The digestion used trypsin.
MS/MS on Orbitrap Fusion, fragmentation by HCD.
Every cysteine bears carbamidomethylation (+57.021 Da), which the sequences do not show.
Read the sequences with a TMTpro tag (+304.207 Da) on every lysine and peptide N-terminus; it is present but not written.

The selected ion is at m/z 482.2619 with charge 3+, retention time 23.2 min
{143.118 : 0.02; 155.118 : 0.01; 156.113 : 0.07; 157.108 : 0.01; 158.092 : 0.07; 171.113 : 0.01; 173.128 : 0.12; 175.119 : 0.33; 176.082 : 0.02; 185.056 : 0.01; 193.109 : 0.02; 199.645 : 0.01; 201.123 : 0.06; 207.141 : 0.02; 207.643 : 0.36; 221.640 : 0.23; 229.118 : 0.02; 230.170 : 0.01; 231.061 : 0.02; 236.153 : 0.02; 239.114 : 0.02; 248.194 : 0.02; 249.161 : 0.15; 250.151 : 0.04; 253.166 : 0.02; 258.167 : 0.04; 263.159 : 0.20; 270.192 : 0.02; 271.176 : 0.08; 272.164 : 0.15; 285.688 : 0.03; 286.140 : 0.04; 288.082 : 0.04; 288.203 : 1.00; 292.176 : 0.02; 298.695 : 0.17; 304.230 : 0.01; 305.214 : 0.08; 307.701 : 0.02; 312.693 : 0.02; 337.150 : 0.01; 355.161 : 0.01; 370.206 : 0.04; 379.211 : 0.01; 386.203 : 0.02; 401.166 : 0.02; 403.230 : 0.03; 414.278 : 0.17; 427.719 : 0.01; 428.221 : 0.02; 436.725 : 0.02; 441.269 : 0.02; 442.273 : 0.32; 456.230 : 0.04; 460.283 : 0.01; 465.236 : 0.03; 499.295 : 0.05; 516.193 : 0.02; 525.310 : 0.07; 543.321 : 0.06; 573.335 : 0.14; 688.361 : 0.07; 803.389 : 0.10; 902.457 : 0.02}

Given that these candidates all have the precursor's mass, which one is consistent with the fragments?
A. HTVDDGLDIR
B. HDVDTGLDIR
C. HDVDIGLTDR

Pick A, HTVDDGLDIR.

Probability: 0.99
Peak assignments: 143.118 int GL-28 | 157.108 y(1)-18 | 158.092 y(1)-17 | 171.113 int GL | 173.128 int TV-28 | 175.119 y(1) | 201.123 int TV | 221.640 b(1)^2 | 229.118 int LD | 231.061 int DD | 263.159 b(2)-18^2 | 270.192 y(2)-18 | 271.176 y(2)-17 | 272.164 b(2)^2 | 286.140 int DGL | 288.082 int DDG | 288.203 y(2) | 305.214 intact tag | 312.693 b(3)-18^2 | 370.206 b(4)-18^2 | 379.211 b(4)^2 | 386.203 y(3)-17 | 401.166 int DDGL | 403.230 y(3) | 414.278 a(1) | 427.719 b(5)-18^2 | 436.725 b(5)^2 | 442.273 b(1) | 456.230 b(6)-18^2 | 465.236 b(6)^2 | 525.310 b(2)-18 | 543.321 b(2) | 573.335 y(5) | 688.361 y(6) | 803.389 y(7) | 902.457 y(8)